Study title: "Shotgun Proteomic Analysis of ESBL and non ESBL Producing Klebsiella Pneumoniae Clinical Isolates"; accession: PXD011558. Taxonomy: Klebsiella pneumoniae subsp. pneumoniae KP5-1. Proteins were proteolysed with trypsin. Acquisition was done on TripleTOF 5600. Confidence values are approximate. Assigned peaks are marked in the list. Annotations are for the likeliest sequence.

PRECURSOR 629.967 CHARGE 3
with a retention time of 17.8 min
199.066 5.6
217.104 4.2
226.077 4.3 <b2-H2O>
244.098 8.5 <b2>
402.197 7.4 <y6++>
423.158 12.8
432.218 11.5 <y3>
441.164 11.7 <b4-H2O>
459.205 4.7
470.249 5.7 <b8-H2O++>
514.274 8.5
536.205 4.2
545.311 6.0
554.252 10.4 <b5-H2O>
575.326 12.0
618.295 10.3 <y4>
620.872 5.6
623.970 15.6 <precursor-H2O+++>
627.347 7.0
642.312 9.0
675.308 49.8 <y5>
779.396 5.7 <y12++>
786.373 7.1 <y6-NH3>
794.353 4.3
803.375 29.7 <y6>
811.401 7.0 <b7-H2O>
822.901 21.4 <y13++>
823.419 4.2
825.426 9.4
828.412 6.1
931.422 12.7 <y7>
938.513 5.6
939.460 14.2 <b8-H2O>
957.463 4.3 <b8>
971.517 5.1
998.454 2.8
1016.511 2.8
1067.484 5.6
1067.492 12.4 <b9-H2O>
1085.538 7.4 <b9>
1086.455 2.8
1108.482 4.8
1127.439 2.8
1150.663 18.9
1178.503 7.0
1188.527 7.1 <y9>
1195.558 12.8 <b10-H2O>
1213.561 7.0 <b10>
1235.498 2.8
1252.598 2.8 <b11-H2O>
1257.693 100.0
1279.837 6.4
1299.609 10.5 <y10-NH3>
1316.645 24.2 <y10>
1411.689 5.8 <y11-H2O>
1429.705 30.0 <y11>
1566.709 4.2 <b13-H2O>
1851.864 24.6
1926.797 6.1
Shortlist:
#1 ENSQLKEQQQGWQER (0.99)
Elemental formula: C78H122N26O29 | Monoisotopic mass: 1886.8871 Da | From protein: Cell division protein ZapB (zapB, A6TFR0) | Organism: Klebsiella pneumoniae | Neutral mass: 1886.879 Da | Order not shown by the fragments: E1-N2, E7-Q8, Q13-R15